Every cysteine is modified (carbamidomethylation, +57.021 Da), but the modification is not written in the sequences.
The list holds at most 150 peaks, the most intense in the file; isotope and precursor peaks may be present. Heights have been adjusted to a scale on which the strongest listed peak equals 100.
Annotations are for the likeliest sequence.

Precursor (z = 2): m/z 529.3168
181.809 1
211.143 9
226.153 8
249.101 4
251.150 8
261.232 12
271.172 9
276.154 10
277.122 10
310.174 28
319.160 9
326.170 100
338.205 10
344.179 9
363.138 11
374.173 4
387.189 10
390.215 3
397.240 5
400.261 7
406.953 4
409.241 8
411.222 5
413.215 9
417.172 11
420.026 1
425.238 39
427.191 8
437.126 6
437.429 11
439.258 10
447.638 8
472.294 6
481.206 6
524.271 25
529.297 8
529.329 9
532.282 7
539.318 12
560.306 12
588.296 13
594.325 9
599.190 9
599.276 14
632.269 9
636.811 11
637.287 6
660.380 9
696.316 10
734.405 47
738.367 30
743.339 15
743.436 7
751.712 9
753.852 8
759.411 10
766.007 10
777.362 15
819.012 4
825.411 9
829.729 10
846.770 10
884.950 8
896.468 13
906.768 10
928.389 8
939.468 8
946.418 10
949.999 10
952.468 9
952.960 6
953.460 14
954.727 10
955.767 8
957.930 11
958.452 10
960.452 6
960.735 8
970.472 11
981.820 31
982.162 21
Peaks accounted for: {"310.174": "y2 +YK", "409.241": "y3 +V", "524.271": "y4 +D", "734.405": "y6 +PI", "211.143": "b2 +LP"}
Sequence: LPLPIDVYK
Assignment confidence: strong
Chemical formula: C52H84N10O13 | Calculated mass: 1056.6219 Da | Matched intensity: 12% | Bond coverage: 5 of 8 | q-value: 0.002 | Stretches of unproven order: L1-P2, P4-I5, Y8-K9

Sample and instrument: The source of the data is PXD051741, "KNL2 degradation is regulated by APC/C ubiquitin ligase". Biological source: Arabidopsis thaliana. The sample: extract: IgG bead affinity purification, in-gel tryptic digest. The peptides come from proteins digested with trypsin. Instrument of acquisition: maXis.